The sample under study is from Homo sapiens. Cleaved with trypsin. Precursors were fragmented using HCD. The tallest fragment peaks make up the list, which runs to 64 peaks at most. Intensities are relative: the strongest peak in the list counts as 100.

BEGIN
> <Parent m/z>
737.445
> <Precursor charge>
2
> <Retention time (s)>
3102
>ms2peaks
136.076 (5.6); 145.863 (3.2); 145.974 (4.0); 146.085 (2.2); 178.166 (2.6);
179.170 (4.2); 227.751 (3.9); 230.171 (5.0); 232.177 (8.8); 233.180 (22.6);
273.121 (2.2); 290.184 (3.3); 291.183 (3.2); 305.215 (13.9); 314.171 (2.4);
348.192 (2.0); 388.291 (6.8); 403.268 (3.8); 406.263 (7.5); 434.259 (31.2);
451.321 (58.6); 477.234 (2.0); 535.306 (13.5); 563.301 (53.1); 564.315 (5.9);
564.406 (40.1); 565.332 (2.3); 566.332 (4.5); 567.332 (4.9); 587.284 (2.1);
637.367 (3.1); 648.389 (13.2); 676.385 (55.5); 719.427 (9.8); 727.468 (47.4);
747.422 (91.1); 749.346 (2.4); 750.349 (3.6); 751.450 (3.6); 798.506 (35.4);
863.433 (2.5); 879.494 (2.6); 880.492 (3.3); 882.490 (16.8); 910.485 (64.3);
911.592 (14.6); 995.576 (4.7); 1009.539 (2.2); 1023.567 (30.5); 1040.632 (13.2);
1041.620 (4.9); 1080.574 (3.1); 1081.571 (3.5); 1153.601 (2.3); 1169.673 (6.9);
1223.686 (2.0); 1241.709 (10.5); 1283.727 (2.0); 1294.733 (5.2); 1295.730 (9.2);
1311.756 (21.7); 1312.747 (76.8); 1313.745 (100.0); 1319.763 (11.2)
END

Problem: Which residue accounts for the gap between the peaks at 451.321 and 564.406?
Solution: A gap of 113.085 fits leucine or isoleucine (L/I), residue mass 113.084.

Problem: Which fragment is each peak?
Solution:
mz,ion
747.422,b4
910.485,b5
451.321,y1
676.385,b3
563.301,b2
727.468,y3
564.406,y2
798.506,y4
434.259,b1
1023.567,b6
882.490,a5
911.592,y5
305.215,intact tag
535.306,a2
648.389,a3
1040.632,y6
719.427,a4
406.263,a1
136.076,imm Y
995.576,a6
314.171,internal ELA
477.234,internal ELAY
348.192,internal LAY

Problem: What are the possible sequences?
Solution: (tmtpro)-EELAYLK(tmtpro)
Match confidence: near certain, 99%
Could also be: nothing close

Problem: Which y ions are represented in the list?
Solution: y1, y2, y3, y4, y5 and y6.

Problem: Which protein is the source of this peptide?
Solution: Keratin, type I cytoskeletal 14 (KRT14, P02533), residues 244 to 250 (not unique: other genes encoding it, 5).

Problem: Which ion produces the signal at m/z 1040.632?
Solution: The annotation at m/z 1040.632 is y6, which stands for the last 6 residues (ELAYLK), charge 1+.

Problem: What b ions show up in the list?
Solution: b1, b2, b3, b4, b5 and b6.